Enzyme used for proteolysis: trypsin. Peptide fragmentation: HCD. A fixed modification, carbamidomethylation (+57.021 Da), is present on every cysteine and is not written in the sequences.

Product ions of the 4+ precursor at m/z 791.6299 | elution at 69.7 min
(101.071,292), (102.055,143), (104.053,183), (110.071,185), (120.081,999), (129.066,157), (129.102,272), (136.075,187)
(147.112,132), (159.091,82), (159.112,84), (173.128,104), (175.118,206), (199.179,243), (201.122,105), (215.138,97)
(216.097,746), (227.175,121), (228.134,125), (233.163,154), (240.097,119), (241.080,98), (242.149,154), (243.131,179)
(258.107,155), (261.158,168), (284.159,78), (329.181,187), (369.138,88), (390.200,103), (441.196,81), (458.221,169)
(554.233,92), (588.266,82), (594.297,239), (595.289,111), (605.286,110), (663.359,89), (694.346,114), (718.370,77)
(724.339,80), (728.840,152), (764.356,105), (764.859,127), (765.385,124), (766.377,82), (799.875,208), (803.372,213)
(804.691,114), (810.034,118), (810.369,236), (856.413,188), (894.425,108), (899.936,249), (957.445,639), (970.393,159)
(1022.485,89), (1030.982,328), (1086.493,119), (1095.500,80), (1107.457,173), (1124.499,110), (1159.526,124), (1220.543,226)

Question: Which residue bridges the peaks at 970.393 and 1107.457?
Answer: The distance between the peaks is 137.064, which fits the residue mass of histidine (H), 137.059.

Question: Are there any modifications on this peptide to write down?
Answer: The answer is yes: deamidation on N11.

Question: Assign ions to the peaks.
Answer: 101.071 = imm. Q, 102.055 = imm. E, 110.071 = imm. H, 120.081 = imm. F, 129.066 = internal GA, 173.128 = internal SI-CO, 175.118 = y1, 201.122 = internal SI, 215.138 = internal LE-CO, 216.097 = b2, 228.134 = internal NL, 233.163 = internal FL-CO, 240.097 = internal QE-H2O, 242.149 = internal LQ, 243.131 = internal LE, 258.107 = internal QE, 261.158 = internal FL, 329.181 = b3, 390.200 = internal LEF, 441.196 = b4-NH3, 458.221 = b4, 554.233 = y10^2+, 588.266 = b5-NH3, 594.297 = y6, 605.286 = b5, 718.370 = b6, 728.840 = y13^2+, 764.356 = y14^2+, 764.859 = y14^2+ M+1, 799.875 = y15^2+, 810.369 = y8, 856.413 = y16^2+, 899.936 = y17^2+, 957.445 = y18^2+, 970.393 = y9, 1030.982 = y19^2+, 1086.493 = b9-NH3, 1107.457 = y10, 1159.526 = y21^2+, 1220.543 = y11

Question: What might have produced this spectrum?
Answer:
- TNLEFLQEQFN[Deamidated]SIAAHVLHCTDSGFGAR (confident)

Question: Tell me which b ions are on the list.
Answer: b2, b3, b4, b5 and b6.